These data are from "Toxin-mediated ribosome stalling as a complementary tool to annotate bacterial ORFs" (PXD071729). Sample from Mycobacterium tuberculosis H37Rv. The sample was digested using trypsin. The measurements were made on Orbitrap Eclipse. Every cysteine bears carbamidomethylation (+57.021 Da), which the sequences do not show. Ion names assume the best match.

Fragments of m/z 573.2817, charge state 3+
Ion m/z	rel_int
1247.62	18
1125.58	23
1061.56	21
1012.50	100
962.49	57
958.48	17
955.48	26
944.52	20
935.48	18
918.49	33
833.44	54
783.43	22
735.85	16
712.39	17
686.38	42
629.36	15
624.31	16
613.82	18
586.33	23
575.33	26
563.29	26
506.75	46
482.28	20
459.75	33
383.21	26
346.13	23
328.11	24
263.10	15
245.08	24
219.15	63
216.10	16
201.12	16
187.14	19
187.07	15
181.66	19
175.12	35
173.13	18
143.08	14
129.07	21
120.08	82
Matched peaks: 175.12 [y1] | 383.21 [y3] | 482.28 [y4] | 629.36 [y5] | 686.38 [y6] | 833.44 [y7] | 962.49 [y8] | 1061.56 [y9] | 1247.62 [y11] | 624.31 [y11++] | 129.07 [b2] | 120.08 [immonium F]
Putative peptide: AGADGVDAVEFGFVAHR (99%)
Calculated monoisotopic mass: 1716.8220 Da | Precursor mass error: +0.7 ppm | Backbone bonds with an ion: 10 of 16 | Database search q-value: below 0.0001 | Source protein: DNA repair protein RecN (recN, P9WHI7) | Position in protein: 430-446 | Species: Mycobacterium tuberculosis | Neutral mass: 1716.823 Da | Stretches of unproven order: A1-G2, A3-V6, D7-A8, A15-H16
Likely co-fragmented peptide: VFDETIGGDAHTWLR/3 at m/z 572.95, with 575.33 [y4] | 712.39 [y5] | 783.43 [y6] | 955.48 [y8] | 1012.50 [y9] | 1125.58 [y10]